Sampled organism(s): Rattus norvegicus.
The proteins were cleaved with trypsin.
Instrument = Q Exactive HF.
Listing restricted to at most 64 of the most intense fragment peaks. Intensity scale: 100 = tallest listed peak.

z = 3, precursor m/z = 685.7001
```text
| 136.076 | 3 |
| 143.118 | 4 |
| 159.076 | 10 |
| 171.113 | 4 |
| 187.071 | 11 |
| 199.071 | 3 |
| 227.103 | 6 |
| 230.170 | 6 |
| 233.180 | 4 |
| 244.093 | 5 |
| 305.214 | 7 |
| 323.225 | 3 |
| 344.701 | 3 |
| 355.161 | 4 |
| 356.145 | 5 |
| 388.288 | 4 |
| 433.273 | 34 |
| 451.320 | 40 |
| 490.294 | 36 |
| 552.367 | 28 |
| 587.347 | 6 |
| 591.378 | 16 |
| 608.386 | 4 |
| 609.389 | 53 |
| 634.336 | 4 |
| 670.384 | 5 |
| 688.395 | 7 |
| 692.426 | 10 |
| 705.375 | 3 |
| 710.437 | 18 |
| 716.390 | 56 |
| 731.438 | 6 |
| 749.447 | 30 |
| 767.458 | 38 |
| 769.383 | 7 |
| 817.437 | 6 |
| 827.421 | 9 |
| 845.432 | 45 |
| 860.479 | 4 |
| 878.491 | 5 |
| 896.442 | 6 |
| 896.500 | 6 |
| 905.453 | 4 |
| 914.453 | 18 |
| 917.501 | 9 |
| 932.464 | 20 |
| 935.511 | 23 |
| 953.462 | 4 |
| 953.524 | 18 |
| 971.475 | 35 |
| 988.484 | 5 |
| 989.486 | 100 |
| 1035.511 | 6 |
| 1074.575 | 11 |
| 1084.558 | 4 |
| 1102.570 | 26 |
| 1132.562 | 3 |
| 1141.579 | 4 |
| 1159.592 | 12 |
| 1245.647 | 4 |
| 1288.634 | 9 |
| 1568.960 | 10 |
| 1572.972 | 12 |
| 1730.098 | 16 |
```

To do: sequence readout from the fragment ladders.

Since the precursor at m/z 685.7001 has charge 3+, its neutral mass is 2054.078 Da.

y fragments, read from the C-terminus, starting with one water and one proton (19.018):
y1 451.320: +432.302 = K(+304.21)
y2 552.367: +101.047 = T
y3 609.389: +57.022 = G
y4 710.437: +101.048 = T
y5 767.458: +57.021 = G
y6 896.500: +129.042 = E
y7 953.524: +57.024 = G
Difference between MH+ and the last y ion: 1101.56 = a gap, not read here

b-ion series, N-terminus onward, starting at 1.007 (a proton):
b1 433.273: +432.266 = Q with the terminal +304.21
b2 490.294: +57.021 = G
b3 587.347: +97.053 = P
b4 716.390: +129.043 = E
b5 845.432: +129.042 = E
b6 932.464: +87.032 = S
b7 989.486: +57.022 = G
b8 1102.570: +113.084 = L/I
b9 1159.592: +57.022 = G
b10 1288.634: +129.042 = E

The assignment is (+304.21)-QGPEESGLGEGTGTK(+304.21), and calculation gives its mass as 2054.078 Da. Telling L from I takes more than these masses.

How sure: near certain
Peak labels:
- b7, 989.486
- b4, 716.390
- y3, 609.389
- b5, 845.432
- y1, 451.320
- y5, 767.458
- b2, 490.294
- b7-H2O, 971.475
- b1, 433.273
- y5-H2O, 749.447
- y2, 552.367
- b8, 1102.570
- y7-H2O, 935.511
- b6, 932.464
- b6-H2O, 914.453
- y7, 953.524
- y4, 710.437
- y3-H2O, 591.378
- b9, 1159.592
- int(GE), 187.071
- a8, 1074.575
- y4-H2O, 692.426
- int(GT), 159.076
- b5-H2O, 827.421
- b10, 1288.634
- tag ion, 305.214
- a4, 688.395
- y6, 896.500
- int(PE), 227.103
- a5, 817.437
- b3, 587.347
- y6-H2O, 878.491
- int(GEG), 244.093
- int(PEE), 356.145
- b9-H2O, 1141.579
- int(GL), 171.113
- int(GL-CO), 143.118
- b8-H2O, 1084.558